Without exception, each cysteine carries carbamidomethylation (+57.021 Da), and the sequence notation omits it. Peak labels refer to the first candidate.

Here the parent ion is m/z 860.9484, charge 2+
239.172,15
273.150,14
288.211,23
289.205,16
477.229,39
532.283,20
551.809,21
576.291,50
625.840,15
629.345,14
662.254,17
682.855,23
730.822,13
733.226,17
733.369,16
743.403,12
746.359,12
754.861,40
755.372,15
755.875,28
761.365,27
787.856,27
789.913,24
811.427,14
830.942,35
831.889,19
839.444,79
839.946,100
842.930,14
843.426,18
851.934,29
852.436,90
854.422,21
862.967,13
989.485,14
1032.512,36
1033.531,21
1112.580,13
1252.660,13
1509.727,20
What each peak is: nothing assigned
Candidate sequences: no reliable match
Neutral mass: 1719.882 Da

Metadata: Conditions of this sample: organism: Macaca fascicularis; material: sperm. The digestion used trypsin. Note that the instrument was timsTOF Pro.